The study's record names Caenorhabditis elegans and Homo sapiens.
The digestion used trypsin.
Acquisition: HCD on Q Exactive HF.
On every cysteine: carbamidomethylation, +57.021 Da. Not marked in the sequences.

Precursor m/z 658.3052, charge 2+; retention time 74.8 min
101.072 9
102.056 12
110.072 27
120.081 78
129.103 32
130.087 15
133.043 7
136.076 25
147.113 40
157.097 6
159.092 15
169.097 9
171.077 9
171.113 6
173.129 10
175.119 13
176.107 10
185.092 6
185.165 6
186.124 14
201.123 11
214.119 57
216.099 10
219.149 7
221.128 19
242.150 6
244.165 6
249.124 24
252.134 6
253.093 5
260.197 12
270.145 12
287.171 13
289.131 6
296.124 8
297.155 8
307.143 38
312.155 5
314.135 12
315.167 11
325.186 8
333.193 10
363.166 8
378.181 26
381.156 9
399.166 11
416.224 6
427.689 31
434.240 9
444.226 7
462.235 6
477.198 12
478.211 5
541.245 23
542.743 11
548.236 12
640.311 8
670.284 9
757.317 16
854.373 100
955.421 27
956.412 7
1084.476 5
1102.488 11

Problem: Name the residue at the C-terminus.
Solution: Lysine, written K.

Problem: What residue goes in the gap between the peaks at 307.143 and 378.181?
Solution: Observed 71.038, residue mass 71.037, matched to alanine (A).

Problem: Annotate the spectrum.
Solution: 102.056 [immonium E], 120.081 [immonium F], 129.103 [y1-H2O], 130.087 [y1-NH3], 133.043 [immonium C(cam)], 136.076 [immonium Y], 147.113 [y1], 157.097 [GV internal], 185.092 [PS internal], 186.124 [a3], 214.119 [b3], 221.128 [FT-CO internal], 249.124 [FT internal], 289.131 [y2-H2O], 296.124 [PSE-H2O internal], 307.143 [y2], 314.135 [PSE internal], 378.181 [y3], 427.689 [y7++], 434.240 [a5], 444.226 [b5-H2O], 462.235 [b5], 477.198 [PSEY internal], 478.211 [y8++], 541.245 [y4], 542.743 [y9-H2O++], 548.236 [PSEYA internal], 670.284 [y5], 757.317 [y6], 854.373 [y7], 955.421 [y8], 1084.476 [y9-H2O], 1102.488 [y9]

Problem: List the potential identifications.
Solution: GGVFTPSEYACK
Estimated confidence: 99%
Other possibilities: n/a